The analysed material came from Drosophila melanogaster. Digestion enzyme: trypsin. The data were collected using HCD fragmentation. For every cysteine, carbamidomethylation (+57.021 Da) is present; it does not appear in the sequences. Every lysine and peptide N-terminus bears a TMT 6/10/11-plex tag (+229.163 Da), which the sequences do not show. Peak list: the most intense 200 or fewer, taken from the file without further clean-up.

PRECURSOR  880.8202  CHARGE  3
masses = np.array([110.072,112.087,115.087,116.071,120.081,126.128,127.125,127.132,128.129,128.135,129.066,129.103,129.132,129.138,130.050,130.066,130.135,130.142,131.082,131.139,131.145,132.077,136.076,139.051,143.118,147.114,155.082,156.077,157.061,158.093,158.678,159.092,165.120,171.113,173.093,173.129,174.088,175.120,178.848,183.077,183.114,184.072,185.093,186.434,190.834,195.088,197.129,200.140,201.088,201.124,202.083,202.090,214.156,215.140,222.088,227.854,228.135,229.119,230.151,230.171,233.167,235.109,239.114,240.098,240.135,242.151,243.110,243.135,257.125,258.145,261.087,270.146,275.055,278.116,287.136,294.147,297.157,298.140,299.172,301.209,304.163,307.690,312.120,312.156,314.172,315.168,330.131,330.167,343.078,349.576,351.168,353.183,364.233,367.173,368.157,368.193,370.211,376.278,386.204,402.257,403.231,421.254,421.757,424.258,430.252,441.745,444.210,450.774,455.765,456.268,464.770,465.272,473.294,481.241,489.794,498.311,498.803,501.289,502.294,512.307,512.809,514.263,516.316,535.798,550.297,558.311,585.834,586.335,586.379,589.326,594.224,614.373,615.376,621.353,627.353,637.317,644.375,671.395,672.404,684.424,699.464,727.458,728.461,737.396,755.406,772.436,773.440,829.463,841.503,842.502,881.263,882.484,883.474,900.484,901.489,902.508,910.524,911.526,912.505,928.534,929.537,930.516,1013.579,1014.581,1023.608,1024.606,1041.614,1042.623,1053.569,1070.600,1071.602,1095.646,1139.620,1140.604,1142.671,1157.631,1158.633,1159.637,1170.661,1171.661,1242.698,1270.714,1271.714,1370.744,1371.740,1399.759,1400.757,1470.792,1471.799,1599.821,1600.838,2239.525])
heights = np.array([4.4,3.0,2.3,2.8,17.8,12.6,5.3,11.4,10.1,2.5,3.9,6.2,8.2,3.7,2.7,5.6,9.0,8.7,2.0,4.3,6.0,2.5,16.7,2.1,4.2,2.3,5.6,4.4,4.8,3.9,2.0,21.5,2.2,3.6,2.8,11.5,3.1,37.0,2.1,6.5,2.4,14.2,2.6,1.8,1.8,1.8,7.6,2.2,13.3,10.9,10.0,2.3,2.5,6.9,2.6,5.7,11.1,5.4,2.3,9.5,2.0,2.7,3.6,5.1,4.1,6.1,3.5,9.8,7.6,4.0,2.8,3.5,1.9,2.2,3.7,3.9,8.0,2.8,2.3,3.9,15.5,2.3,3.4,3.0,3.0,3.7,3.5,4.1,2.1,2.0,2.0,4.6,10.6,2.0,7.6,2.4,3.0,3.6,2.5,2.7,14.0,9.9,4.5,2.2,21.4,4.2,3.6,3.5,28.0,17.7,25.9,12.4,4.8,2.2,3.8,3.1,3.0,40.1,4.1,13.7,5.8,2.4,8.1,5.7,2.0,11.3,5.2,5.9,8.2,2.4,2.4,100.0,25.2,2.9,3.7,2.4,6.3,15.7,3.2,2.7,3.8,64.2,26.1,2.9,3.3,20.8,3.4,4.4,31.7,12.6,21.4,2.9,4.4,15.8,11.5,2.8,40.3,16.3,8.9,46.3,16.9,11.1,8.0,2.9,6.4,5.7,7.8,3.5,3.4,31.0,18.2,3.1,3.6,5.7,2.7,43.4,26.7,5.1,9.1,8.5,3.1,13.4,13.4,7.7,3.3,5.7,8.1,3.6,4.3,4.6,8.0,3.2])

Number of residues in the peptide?
22 residues in total.

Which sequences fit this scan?
AEALINSIEAEISGIQQQLVER (confident, 99%)

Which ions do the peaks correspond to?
{"175.120": "y1", "304.163": "y2", "403.231": "y3", "516.316": "y4", "644.375": "y5", "772.436": "y6", "1013.579": "y8", "1070.600": "y9", "535.798": "y9++", "1157.631": "y10", "1270.714": "y11", "1399.759": "y12", "1470.792": "y13", "301.209": "b1", "430.252": "b2", "501.289": "b3", "614.373": "b4", "727.458": "b5", "841.503": "b6", "928.534": "b7", "1041.614": "b8", "1170.661": "b9", "1370.744": "b11", "158.093": "y1-NH3", "287.136": "y2-NH3", "386.204": "y3-NH3", "627.353": "y5-NH3", "755.406": "y6-NH3", "882.484": "y7-H2O", "883.474": "y7-NH3", "441.745": "y7-H2O++", "1053.569": "y9-NH3", "1139.620": "y10-H2O", "1140.604": "y10-NH3", "910.524": "b7-H2O", "1023.608": "b8-H2O", "402.257": "a2", "473.294": "a3", "586.379": "a4", "699.464": "a5", "1142.671": "a9", "143.118": "GI-CO internal", "171.113": "GI internal", "173.093": "EA-CO internal", "173.129": "SI-CO internal", "174.088": "NS-CO internal", "183.077": "EA-H2O internal", "183.114": "SI-H2O internal", "184.072": "NS-H2O internal", "200.140": "IN-CO internal", "201.088": "EA internal", "201.124": "SI internal", "202.083": "NS internal", "214.156": "IQ-CO internal", "215.140": "IE-CO internal", "228.135": "IN internal", "229.119": "VE internal", "240.135": "ISG-H2O internal", "242.151": "IQ internal", "243.135": "IE internal", "257.125": "QQ internal", "258.145": "ISG internal", "297.157": "INS-H2O internal", "299.172": "GIQ internal", "312.120": "EAE-H2O internal", "312.156": "SIE-H2O internal", "314.172": "EAL internal", "315.168": "INS internal", "330.131": "EAE internal", "330.167": "SIE internal", "370.211": "IQQ internal", "444.210": "NSIE internal", "112.087": "imm(R-NH3)", "230.171": "tag ion", "126.128": "reporter", "127.125": "reporter", "127.132": "reporter", "128.129": "reporter", "128.135": "reporter", "129.132": "reporter", "129.138": "reporter", "130.135": "reporter", "130.142": "reporter", "131.139": "reporter", "131.145": "reporter", "202.090": "EA internal M+1", "502.294": "b3 M+1", "615.376": "b4 M+1", "728.461": "b5 M+1", "773.440": "y6 M+1", "842.502": "b6 M+1", "911.526": "b7-H2O M+1", "929.537": "b7 M+1", "1014.581": "y8 M+1", "1024.606": "b8-H2O M+1", "1042.623": "b8 M+1", "1071.602": "y9 M+1", "1158.633": "y10 M+1", "1159.637": "y10 M+2", "1171.661": "b9 M+1", "1271.714": "y11 M+1", "1371.740": "b11 M+1", "1400.757": "y12 M+1", "1471.799": "y13 M+1"}

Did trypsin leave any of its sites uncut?
No.

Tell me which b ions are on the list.
b1, b2, b3, b4, b5, b6, b7, b8, b9 and b11.

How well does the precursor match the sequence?
The computed m/z is 880.8184; the error is therefore +2.1 ppm.